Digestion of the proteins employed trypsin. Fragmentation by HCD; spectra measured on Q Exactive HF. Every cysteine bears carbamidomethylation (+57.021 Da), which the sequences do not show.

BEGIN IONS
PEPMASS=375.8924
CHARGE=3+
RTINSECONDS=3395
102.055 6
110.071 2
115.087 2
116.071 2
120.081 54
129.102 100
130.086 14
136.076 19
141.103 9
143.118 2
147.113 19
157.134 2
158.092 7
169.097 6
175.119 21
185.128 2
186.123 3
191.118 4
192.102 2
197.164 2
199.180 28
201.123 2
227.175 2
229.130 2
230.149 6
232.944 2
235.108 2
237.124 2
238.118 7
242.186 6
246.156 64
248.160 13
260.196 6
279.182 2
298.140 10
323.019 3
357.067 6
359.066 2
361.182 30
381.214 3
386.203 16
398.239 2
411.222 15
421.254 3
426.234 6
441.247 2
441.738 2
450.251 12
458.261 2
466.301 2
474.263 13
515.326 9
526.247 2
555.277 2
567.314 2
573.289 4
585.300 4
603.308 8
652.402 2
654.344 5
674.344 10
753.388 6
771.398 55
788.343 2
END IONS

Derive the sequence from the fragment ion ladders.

A neutral mass of 1124.655 Da follows from the precursor at m/z 375.8924 with charge 3+.

y ions, from the C-terminus, starting at water plus a proton (19.018):
y1 175.119: +156.101 = R
y2 246.156: +71.037 = A
y3 361.182: +115.026 = D
y4 474.263: +113.081 = L/I
y5 603.308: +129.045 = E
y6 674.344: +71.036 = A
y7 771.398: +97.054 = P
MH+ - last y ion: 354.26 = a gap (residues unknown)

b-ion series, N-terminus onward, starting at 1.007 (a proton):
b2 227.175: +226.168 = perhaps L/I + L/I
b ion 652.402: +425.227 = a gap (residues unknown)

From b 227.175, y 771.398 and the neutral mass: 128.10 = K

Partial sequence: (226.168 Da)KPAELDAR. Each L may be isoleucine.

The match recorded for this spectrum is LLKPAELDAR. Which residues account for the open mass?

226.168: LL, 226.168 by calculation
Peptide mass: 1124.655 Da (calculated).

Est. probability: 99%
Identified fragments: {"y1": 175.119, "y2": 246.156, "y3": 361.182, "y4": 474.263, "y5": 603.308, "y6": 674.344, "y7": 771.398, "y7²⁺": 386.203, "y8²⁺": 450.251, "b2": 227.175, "b6": 652.402, "y1-NH3": 158.092, "y2-NH3": 229.130, "y5-H2O": 585.300, "y7-H2O": 753.388, "y8-H2O²⁺": 441.247, "y8-NH3²⁺": 441.738, "a2": 199.180, "int. PA-CO": 141.103, "int. PA": 169.097, "int. LK": 242.186, "int. PAE": 298.140, "int. PAEL": 411.222, "int. KPAE": 426.234, "int. PAELD": 526.247, "immonium E": 102.055}